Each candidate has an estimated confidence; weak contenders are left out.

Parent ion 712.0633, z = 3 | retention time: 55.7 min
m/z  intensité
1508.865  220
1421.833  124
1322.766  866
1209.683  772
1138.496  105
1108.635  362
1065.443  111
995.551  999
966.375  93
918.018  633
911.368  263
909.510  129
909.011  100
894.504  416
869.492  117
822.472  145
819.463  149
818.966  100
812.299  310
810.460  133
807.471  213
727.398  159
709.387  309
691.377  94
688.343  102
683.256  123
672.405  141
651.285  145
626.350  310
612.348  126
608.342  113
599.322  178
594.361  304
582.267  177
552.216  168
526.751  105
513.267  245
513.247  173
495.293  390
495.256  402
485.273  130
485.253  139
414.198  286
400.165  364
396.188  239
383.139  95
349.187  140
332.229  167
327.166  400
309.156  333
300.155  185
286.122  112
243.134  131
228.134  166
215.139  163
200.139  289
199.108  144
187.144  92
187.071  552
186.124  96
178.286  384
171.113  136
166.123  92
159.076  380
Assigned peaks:
| m/z | ion |
|---|---|
| 332.229 | y3 +GKK |
| 495.293 | y4 +Y |
| 594.361 | y5 +V |
| 807.471 | y7 +NV |
| 894.504 | y8 +S |
| 995.551 | y9 +T |
| 1108.635 | y10 +I |
| 1209.683 | y11 +T |
| 1322.766 | y12 +L |
| 1421.833 | y13 +V |
| 1508.865 | y14 +S |
| 818.966 | y15++ +Q |
| 869.492 | y16++ +T |
| 918.018 | y17++ +P |
| 612.348 | y17+++ |
| 187.071 | b2 +DA |
| 300.155 | b3 +I |
| 810.460 | y15-NH3++ |
| 909.011 | y17-H2O++ |
| 909.510 | y17-NH3++ |
| 159.076 | a2 |
| 171.113 | int PT-CO |
| 186.124 | int GK |
| 187.144 | int LT-CO |
| 199.108 | int PT |
| 215.139 | int LT |
| 309.156 | int PTQ-H2O |
| 327.166 | int PTQ |
| 349.187 | int YGK |
| 414.198 | int PTQS |
| 513.267 | int PTQSV |
| 626.350 | int PTQSVL |
| 819.463 | y15++ iso1 |
Leading candidate: DAIPTQSVLTITSNVVYGKK
Assignment confidence: very high
Mods: none; Formula: C95H160N24O31; Calculated monoisotopic mass: 2133.1681 Da; Backbone bonds with an ion: 15 of 19; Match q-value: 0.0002; From protein: Formate acetyltransferase 1 (pflB, P09373); Protein's organism: Escherichia coli; Observed mass: 2133.168 Da

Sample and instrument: Biological source: Escherichia coli. The study develops and validates false-discovery-rate estimation for protein-protein interactions identified by crosslinking mass spectrometry in E. coli. In this dataset, complexes affinity-purified from E. coli K12 strains with endogenously SPA-tagged RpoB, NusG or YacL were crosslinked with the photoactivatable crosslinker sulfo-SDA. Crosslinked peptides were separated by size exclusion and acquired per fraction in duplicate injections to map the binding site of YacL on RNA polymerase. Experimental condition: run type: fraction series; strain: K12; material: affinity pull-down eluate from cell lysate; genotype: SPA-tagged nusG; treatment: anti-FLAG pull-down, bait NusG; extract: sulfo-SDA crosslinked tryptic peptides, peptide size exclusion fraction; fraction: SEC fraction 08. The digest was prepared with trypsin. Instrument: Orbitrap Fusion Lumos.